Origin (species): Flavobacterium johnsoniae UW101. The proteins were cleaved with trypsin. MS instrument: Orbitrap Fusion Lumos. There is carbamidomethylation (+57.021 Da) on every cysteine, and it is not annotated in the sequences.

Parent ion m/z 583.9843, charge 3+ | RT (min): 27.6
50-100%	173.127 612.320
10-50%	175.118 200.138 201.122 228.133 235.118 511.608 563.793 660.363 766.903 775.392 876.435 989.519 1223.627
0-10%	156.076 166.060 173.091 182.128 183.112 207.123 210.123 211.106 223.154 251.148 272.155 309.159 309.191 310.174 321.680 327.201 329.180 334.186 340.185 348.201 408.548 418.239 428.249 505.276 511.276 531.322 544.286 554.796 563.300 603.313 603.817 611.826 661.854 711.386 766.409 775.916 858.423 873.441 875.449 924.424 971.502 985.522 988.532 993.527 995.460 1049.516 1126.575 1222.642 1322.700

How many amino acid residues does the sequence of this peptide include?
Its length is 15 residues.

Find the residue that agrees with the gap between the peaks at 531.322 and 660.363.
The distance between the peaks is 129.041, which fits the residue mass of glutamate (E), 129.043.

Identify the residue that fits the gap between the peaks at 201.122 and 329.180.
A difference of 128.058 is observed; it matches glutamine (Q), residue mass 128.059.

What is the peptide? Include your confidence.
1. TVQVVPHITN(deam)EIKDR, very strong

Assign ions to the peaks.
y1 at 175.118, y3 at 418.239, y4 at 531.322, y5 at 660.363, y6 at 775.392, y7 at 876.435, y8 at 989.519, y9 at 1126.575, y9 2+ at 563.793, y10 at 1223.627, y10 2+ at 612.320, y11 at 1322.700, y11 2+ at 661.854, y12 2+ at 711.386, b2 at 201.122, b3 at 329.180, b4 at 428.249, y5-H2O 2+ at 321.680, y7-H2O at 858.423, y8-H2O at 971.502, y10-H2O 2+ at 603.313, y13-H2O 2+ at 766.409, y13-NH3 2+ at 766.903, b2-H2O at 183.112, a2 at 173.127, internal VQ-CO at 200.138, internal PH-CO at 207.123, internal HI-CO at 223.154, internal VQ at 228.133, internal PH at 235.118, internal HI at 251.148, internal VQV at 327.201, internal VPH at 334.186, internal PHI at 348.201, y10-H2O 2+ iso1 at 603.817

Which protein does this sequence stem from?
CTP synthase (pyrG, A5FHA4), residues 113 to 127.

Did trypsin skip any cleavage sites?
1, after K13.